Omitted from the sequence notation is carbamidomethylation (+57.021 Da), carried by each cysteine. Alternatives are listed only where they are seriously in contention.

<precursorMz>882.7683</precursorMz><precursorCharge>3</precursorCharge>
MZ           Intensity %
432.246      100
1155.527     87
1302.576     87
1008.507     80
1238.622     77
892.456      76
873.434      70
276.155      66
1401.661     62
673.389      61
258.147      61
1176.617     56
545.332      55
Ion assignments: 276.155 -> y2; 432.246 -> y4; 545.332 -> y5; 673.389 -> y6; 1008.507 -> y9; 1155.527 -> y10; 1401.661 -> y12; 258.147 -> b3; 873.434 -> b9-H2O
Match: VGTFGGMQIPSVAVFM[Oxidation]DGYQLGVEK
Probability: 90%
Modified residues: oxidation on M16 | Chemical formula: C119H184N28O36S2 | Error: -1.5 ppm | Intensity explained: 69% | Bond coverage: 8 of 24 | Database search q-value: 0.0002 | Residues whose order the peaks leave open: V1-T3, F4-A13, V14-F15, D17-Y19, G22-V23, E24-K25

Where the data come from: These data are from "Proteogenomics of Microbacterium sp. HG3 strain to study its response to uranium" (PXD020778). The sample is from Microbacterium sp. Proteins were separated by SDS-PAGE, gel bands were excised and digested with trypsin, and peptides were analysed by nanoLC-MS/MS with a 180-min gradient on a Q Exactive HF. Conditions of this sample: strain: HG3. The digestion used trypsin. The instrument was Q Exactive HF.